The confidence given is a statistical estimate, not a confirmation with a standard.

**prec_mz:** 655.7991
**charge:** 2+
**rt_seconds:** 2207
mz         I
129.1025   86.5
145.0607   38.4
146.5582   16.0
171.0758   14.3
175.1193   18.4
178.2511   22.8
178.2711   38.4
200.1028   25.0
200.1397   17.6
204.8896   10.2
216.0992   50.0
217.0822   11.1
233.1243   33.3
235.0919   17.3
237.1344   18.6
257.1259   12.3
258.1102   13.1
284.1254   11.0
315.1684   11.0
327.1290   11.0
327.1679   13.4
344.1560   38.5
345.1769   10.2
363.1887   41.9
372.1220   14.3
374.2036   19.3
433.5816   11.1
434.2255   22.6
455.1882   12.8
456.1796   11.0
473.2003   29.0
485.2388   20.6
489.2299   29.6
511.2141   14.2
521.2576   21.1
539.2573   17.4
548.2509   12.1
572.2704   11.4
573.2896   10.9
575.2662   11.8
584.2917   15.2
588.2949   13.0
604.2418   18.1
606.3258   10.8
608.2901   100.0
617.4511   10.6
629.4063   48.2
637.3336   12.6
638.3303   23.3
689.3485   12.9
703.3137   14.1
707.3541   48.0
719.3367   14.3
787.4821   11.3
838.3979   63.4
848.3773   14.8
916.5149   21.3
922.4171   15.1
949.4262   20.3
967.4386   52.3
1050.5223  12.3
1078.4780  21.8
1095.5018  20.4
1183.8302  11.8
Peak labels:
* 608.2901 = y(6)
* 838.3979 = y(8)
* 967.4386 = y(9)
* 216.0992 = b(3)
* 707.3541 = y(7)
* 363.1887 = y(3)
* 344.1560 = b(4)
* 145.0607 = b(2)
* 473.2003 = b(5)
* 200.1028 = internal AQ
* 434.2255 = y(4)
* 1078.4780 = y(10)-NH3
* 521.2576 = y(5)
* 1095.5018 = y(10)
* 949.4262 = y(9)-H2O
* 374.2036 = internal SSAK
* 604.2418 = b(6)
* 200.1397 = internal AK
* 235.0919 = y(2)
* 703.3137 = b(7)
* 258.1102 = internal QE
* 689.3485 = y(7)-H2O
* 455.1882 = b(5)-H2O
* 257.1259 = internal GAQ
* 548.2509 = y(10)++
* 575.2662 = y(11)-NH3++
* 217.0822 = y(2)-H2O
* 456.1796 = b(5)-NH3
* 327.1290 = b(4)-NH3
* 315.1684 = internal AKD
* 345.1769 = y(3)-H2O
Best match: SGAQEMVSSAKDT (confidence 99%)
Mods: none; Formula: C51H87N15O23S; Theoretical neutral mass: 1309.5820 Da; Mass error: +1.3 ppm; Intensity explained: 56%; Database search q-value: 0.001; Taxon: Homo sapiens; Precursor neutral mass: 1309.584 Da

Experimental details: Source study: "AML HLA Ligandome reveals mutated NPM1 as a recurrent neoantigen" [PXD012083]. Sample organism: Homo sapiens. Enzyme field: none; sample not digested. MS2 fragmentation method: HCD.